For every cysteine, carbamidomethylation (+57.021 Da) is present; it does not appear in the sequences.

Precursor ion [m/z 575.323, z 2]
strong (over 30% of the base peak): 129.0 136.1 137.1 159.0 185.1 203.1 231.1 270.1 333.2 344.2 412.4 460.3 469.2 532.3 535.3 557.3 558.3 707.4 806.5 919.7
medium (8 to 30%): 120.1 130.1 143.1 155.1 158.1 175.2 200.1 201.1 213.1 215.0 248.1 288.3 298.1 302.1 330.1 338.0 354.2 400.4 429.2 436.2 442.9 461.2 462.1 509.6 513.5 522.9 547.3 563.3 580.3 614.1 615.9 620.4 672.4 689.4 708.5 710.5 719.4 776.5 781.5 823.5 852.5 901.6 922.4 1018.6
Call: MVLVGDVK[+8.0142]DR[+10.0083] [0.99]
Elemental formula: C36[13C]12H86N8[15N]6O15S
Calculated monoisotopic mass: 1148.6342 Da
Share of listed intensity explained: 36%
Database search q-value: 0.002
Order not fixed by the main ion series: G5-D6, K8-D9
Assignments: 185.1 y1, 203.1 a2, 213.1 b2-H2O, 231.1 b2, 344.2 b3, 354.2 y6^2+, 436.2 y3, 460.3 y8^2+, 535.3 y4, 689.4 y6-H2O, 707.4 y6, 708.5 y6 M+1, 806.5 y7, 919.7 y8, 1018.6 y9

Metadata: The sample comes from Homo sapiens. SILAC-labelled HEK293 Flp-In T-REx cells, siRNA knockdown for 72 h, equal lysate amounts mixed, urea lysis, reduction/alkylation, tryptic in-solution digestion; Vanquish Neo UHPLC coupled to Orbitrap Ascend Tribrid. Recorded for this sample: strain: HEK293 Flp-In T-REx; material: whole cell lysate; medium: SILAC DMEM high glucose with 10% dialyzed FBS; time: 72 h after siRNA transfection; silac mix: TRABD siRNA versus non-targeting siRNA. The peptides come from proteins digested with trypsin. Instrument and fragmentation method: Orbitrap Ascend, HCD. MS2 resolution: low (0.5 m/z tolerance).